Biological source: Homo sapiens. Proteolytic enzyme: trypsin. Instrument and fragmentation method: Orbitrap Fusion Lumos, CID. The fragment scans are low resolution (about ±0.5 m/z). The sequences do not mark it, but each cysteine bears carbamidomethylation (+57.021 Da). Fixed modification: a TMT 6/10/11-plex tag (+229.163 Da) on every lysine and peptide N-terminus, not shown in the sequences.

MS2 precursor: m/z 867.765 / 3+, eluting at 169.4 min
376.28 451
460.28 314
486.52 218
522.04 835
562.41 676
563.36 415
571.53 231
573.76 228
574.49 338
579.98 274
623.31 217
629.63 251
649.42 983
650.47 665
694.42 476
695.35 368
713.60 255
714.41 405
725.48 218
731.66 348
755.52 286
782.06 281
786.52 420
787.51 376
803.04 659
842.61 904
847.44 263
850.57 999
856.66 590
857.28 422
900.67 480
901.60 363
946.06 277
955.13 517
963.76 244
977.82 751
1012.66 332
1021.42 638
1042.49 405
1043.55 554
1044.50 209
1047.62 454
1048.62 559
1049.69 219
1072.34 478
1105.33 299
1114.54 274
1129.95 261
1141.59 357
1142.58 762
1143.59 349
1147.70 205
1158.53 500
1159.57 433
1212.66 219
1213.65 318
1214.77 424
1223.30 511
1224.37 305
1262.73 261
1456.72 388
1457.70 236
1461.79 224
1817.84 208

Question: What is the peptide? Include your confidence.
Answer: DDYAYNAVAQDVFNHSWK
Confidence in the match: 99%

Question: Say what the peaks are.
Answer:
- 376.28: y(1)
- 460.28: b(2)
- 486.52: b(6)^2
- 562.41: y(2)
- 571.53: b(8)^2
- 573.76: y(7)^2
- 623.31: b(3)
- 649.42: y(3)
- 694.42: b(4)
- 786.52: y(4)
- 842.61: b(13)-H2O^2
- 900.67: y(5)
- 1042.49: b(7)
- 1047.62: y(6)
- 1141.59: b(8)
- 1212.66: b(9)